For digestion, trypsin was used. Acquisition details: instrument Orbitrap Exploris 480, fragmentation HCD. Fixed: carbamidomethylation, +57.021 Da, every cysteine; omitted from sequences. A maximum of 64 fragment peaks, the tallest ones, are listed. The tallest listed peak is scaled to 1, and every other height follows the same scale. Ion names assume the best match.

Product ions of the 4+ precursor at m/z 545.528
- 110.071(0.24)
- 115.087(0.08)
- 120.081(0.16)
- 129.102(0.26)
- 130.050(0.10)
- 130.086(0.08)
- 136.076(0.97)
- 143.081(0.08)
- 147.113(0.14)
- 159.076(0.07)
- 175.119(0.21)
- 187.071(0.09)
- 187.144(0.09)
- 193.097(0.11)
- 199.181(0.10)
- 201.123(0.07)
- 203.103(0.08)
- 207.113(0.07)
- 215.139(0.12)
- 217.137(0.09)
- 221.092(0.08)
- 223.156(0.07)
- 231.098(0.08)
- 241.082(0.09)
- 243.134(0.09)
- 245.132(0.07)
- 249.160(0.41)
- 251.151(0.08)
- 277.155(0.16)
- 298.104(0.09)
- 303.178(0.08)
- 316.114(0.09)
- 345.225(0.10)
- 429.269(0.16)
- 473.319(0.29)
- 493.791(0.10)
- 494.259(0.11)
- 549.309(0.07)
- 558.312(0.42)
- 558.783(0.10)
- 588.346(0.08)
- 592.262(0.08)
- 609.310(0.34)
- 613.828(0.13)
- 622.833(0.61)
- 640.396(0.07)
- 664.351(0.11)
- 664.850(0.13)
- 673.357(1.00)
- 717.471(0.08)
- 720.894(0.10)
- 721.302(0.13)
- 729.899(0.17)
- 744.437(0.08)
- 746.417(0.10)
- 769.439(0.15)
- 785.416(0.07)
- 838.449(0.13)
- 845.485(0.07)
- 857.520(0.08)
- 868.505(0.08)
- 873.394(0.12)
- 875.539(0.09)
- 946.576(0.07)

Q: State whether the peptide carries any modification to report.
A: Yep: deamidation on N14.

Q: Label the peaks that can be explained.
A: y(11) 2+ (673.357) | imm Y (136.076) | y(10) 2+ (622.833) | y(9) 2+ (558.312) | a(2) (249.160) | y(4) (473.319) | y(1)-H2O (129.102) | y(12) 2+ (729.899) | y(7) 2+ (429.269) | b(2) (277.155) | y(1) (147.113) | b(6) (721.302) | y(11)-NH3 2+ (664.850) | y(10)-H2O 2+ (613.828) | internal LT (215.139) | b(15)-H2O 2+ (873.394) | y(11)-H2O 2+ (664.351) | y(8) 2+ (493.791) | y(12)-H2O 2+ (720.894) | internal EGE (316.114) | internal EG (187.071) | internal EGE-H2O (298.104) | internal LE (243.134) | internal LT-CO (187.144) | y(5) (588.346) | b(5) (592.262) | y(1)-NH3 (130.086) | internal TE-CO (203.103) | internal TE (231.098) | internal EG-CO (159.076) | y(13)-H2O 2+ (785.416) | y(9)-H2O 2+ (549.309)

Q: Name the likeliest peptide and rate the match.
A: YLEGEELTEEEIRN[+0.9840]GIRK
Conf.: 98%

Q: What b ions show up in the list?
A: b2, b5 and b6.

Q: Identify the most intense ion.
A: That peak, m/z 673.357, is y(11) 2+: the last 11 residues (TEEEIRNGIRK), charge 2+.

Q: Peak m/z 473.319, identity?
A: That's y(4) at m/z 473.319, in other words the last 4 residues (GIRK), charge 1+.

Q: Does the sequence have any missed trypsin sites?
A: The missed-cleavage count is 2, with no cut after R13 and R17.